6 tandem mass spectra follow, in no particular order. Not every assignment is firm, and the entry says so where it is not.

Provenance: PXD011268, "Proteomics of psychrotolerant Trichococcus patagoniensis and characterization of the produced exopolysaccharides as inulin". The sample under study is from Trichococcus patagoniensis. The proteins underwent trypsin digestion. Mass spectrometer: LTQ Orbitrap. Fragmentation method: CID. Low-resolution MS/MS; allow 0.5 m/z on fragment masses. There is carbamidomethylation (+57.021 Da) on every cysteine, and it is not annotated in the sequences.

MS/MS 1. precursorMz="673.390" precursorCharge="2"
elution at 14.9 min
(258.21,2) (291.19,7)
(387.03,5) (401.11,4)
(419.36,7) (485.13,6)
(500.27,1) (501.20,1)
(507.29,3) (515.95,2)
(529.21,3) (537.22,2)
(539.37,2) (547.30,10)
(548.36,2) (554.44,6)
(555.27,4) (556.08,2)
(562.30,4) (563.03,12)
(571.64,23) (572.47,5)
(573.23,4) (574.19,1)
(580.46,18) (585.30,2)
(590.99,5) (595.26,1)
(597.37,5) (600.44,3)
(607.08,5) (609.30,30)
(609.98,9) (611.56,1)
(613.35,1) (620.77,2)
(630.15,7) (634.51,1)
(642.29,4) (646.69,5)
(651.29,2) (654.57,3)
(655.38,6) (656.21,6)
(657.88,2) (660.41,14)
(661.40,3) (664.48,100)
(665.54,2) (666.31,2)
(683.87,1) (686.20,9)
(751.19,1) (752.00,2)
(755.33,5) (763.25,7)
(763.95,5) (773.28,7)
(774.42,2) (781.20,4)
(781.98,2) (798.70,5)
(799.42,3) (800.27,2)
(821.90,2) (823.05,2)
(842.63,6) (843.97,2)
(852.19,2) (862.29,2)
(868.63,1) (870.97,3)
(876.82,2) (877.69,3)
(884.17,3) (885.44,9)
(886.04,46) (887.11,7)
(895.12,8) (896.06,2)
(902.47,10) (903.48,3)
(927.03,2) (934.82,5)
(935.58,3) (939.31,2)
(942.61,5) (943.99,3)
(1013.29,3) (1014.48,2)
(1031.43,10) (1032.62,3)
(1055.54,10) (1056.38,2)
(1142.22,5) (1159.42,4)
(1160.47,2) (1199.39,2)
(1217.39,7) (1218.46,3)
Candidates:
- SVQEEIIKKSGK (secure, 99%)
Molecular formula: C58H104N16O20
Calculated mass: 1344.7613 Da
Peak assignments: 291.19 y(3), 401.11 y(4)-18, 419.36 y(4), 529.21 y(5)-18, 547.30 y(5), 548.36 y(5) 13C, 580.46 y(10)^2, 642.29 y(6)-18, 660.41 y(6), 661.40 y(6) 13C, 664.48 parent-18^2, 686.20 b(6), 799.42 b(7), 800.27 b(7) 13C, 885.44 y(8)-17, 902.47 y(8), 903.48 y(8) 13C, 1031.43 y(9), 1032.62 y(9) 13C, 1055.54 b(9), 1056.38 b(9) 13C

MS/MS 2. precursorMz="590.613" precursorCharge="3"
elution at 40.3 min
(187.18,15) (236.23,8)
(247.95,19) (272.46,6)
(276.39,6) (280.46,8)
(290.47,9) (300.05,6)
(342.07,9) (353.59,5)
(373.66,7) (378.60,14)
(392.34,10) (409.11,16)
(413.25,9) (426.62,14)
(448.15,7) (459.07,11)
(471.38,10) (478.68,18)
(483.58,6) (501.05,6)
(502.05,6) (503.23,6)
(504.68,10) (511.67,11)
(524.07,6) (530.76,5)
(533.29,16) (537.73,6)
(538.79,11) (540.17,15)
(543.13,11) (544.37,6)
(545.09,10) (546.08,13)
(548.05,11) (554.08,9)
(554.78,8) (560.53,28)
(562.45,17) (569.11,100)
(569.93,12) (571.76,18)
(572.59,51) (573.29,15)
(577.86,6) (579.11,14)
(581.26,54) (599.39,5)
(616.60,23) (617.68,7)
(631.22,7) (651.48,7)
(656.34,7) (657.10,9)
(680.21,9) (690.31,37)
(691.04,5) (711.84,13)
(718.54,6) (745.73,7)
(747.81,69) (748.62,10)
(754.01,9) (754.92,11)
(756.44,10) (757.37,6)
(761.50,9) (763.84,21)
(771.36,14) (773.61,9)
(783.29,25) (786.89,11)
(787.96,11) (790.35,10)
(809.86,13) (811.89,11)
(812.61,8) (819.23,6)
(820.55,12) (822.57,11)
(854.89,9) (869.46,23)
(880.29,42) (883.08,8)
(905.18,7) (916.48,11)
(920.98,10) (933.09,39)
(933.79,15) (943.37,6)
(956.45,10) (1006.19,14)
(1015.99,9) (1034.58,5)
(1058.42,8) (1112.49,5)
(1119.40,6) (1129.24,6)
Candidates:
- M(ox)GADFLYSLDTLHDR (secure, 99%)
Molecular formula: C77H116N20O26S
Calculated mass: 1768.8090 Da
Peak assignments: 478.68 y(8)^2, 540.17 y(4), 560.53 y(9)^2, 690.31 y(11)^2, 747.81 y(12)^2, 756.44 y(6), 757.37 y(6) 13C, 783.29 y(13)^2, 811.89 y(14)^2, 869.46 y(7), 956.45 y(8), 1119.40 y(9)

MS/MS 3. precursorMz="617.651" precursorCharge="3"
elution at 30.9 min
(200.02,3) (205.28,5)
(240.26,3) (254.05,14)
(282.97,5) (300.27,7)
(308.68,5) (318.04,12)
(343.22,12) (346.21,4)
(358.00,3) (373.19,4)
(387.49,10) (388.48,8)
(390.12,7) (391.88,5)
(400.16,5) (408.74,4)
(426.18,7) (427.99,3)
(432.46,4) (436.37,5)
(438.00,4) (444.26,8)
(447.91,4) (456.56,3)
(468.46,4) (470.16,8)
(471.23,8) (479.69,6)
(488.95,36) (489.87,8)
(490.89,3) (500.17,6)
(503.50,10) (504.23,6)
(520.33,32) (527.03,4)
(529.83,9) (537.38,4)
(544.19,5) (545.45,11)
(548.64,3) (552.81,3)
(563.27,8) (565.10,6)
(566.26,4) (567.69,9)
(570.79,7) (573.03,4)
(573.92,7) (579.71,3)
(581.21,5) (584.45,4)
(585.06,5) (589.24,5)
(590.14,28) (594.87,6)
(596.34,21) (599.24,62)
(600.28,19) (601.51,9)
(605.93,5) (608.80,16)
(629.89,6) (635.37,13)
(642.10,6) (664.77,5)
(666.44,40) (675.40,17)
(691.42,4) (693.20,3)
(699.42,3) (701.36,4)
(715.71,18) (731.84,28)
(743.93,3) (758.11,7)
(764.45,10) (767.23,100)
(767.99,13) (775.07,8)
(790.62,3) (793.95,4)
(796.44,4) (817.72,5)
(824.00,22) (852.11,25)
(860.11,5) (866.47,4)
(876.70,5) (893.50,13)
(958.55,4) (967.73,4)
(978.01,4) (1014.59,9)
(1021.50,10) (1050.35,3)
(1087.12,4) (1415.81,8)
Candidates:
- M(ox)GIALQKLSEEDPTFR (secure, 99%)
Molecular formula: C80H131N21O27S
Calculated mass: 1849.9244 Da
Peak assignments: 205.28 b(2), 300.27 b(3)-18, 318.04 b(3), 436.37 b(8)^2, 520.33 y(4), 608.80 b(11)^2, 635.37 y(5), 666.44 b(12)^2, 675.40 y(11)^2, 731.84 y(12)^2, 764.45 y(6), 767.23 y(13)^2, 824.00 y(14)^2, 893.50 y(7), 958.55 b(9)

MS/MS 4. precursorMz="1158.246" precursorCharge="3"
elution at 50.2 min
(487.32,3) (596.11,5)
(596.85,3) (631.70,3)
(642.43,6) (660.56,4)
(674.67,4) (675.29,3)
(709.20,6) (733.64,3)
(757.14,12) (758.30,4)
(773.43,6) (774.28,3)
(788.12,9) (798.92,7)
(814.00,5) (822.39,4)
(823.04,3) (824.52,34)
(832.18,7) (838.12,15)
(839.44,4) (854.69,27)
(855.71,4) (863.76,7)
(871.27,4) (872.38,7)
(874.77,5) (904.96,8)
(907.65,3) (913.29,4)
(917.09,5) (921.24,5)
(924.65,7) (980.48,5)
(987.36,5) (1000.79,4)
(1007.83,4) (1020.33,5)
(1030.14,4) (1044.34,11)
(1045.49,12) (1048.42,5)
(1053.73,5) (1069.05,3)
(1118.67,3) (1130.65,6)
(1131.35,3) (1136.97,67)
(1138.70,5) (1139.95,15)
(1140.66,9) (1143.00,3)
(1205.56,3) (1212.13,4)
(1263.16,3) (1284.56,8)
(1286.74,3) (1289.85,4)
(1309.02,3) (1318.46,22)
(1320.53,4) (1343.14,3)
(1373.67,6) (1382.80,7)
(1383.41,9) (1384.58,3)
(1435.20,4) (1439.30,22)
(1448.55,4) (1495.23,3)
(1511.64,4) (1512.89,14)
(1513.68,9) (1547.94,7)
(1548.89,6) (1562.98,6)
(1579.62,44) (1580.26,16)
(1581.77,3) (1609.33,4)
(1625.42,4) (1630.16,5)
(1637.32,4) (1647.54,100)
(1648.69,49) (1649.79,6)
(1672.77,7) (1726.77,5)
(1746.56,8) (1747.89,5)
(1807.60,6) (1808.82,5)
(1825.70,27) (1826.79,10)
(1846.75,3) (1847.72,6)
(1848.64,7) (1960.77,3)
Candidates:
- KADPAILEPMM(ox)AVEITVPDDYLGDVMGHVSSR (uncertain, 45%)
- KADPAILEPM(ox)MAVEITVPDDYLGDVMGHVSSR (uncertain, 40%)
Peak assignments under the best match: 596.11 b(6), 709.20 b(7), 757.14 b(14)^2, 824.52 y(15)^2, 838.12 b(8), 854.69 b(16)-18^2, 863.76 b(16)^2, 872.38 y(8), 913.29 b(17)^2, 987.36 y(9), 1044.34 y(10), 1045.49 y(19)^2, 1048.42 b(10)-18, 1284.56 b(12), 1318.46 y(24)^2, 1320.53 y(12), 1383.41 b(13), 1384.58 b(13) 13C, 1439.30 y(26)^2, 1512.89 b(28)^2, 1579.62 y(29)^2, 1637.32 y(30)^2, 1647.54 y(15), 1648.69 y(15) 13C, 1672.77 y(31)^2, 1726.77 b(16), 1746.56 y(16), 1825.70 b(17), 1826.79 b(17) 13C, 1847.72 y(17), 1848.64 y(17) 13C, 1960.77 y(18)

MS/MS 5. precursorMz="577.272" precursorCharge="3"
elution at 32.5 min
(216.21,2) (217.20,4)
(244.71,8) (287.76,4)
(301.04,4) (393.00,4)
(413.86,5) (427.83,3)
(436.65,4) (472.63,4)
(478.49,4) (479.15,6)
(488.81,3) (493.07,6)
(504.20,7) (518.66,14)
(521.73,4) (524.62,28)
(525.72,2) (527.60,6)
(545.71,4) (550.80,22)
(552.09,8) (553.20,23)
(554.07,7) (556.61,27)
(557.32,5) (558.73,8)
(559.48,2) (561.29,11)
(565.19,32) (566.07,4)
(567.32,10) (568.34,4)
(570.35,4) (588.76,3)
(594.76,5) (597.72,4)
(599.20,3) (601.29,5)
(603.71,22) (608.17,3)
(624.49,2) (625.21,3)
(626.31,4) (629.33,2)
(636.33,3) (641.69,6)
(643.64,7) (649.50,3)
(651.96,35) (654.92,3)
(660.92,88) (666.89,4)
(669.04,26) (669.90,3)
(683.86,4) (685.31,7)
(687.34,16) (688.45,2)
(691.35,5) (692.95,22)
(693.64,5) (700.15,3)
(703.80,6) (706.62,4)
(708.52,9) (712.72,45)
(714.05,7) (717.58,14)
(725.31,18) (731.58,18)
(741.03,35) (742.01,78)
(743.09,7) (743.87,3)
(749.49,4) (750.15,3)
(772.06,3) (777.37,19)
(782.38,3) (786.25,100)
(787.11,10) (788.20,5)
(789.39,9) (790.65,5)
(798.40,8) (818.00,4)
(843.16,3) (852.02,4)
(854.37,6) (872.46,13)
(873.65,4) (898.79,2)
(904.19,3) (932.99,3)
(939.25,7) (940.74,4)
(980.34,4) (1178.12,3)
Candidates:
- GTFSMTFDHYEAVPK (secure, 99%)
Molecular formula: C79H112N18O24S
Calculated mass: 1728.7818 Da
Peak assignments: 524.62 y(13)^3, 553.20 y(9)^2, 603.71 y(10)^2, 625.21 b(6), 712.72 y(12)^2, 777.37 y(13)-18^2, 786.25 y(13)^2

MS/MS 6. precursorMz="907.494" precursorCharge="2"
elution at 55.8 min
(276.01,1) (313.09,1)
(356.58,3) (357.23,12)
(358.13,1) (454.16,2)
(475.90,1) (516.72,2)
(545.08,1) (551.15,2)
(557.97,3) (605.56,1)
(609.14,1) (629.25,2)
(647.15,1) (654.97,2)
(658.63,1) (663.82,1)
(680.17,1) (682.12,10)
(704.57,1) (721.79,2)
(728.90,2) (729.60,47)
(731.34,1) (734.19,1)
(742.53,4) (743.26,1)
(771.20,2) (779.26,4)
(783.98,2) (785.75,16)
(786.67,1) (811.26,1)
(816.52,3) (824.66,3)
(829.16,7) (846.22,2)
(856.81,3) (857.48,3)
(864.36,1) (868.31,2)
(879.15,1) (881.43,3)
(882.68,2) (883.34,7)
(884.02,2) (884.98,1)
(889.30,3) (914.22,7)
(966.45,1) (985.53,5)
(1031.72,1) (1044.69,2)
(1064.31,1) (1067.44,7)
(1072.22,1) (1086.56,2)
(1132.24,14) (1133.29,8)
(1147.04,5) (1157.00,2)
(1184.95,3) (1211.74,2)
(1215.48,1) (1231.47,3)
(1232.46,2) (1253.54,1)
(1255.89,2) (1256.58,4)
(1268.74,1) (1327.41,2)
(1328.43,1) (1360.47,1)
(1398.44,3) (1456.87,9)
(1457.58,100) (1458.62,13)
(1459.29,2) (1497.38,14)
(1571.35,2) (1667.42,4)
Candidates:
- NEIPEVFAGDIAAAVGLK (secure, 99%)
Molecular formula: C82H132N20O26
Calculated mass: 1812.9622 Da
Peak assignments: 357.23 b(3), 358.13 b(3) 13C, 682.12 b(6), 729.60 y(15)^2, 785.75 y(16)^2, 829.16 b(7), 857.48 y(9), 883.34 b(8)-17, 914.22 y(10), 985.53 y(11), 1132.24 y(12), 1133.29 y(12) 13C, 1231.47 y(13), 1232.46 y(13) 13C, 1256.58 b(12), 1398.44 b(14), 1457.58 y(15), 1458.62 y(15) 13C, 1497.38 b(15)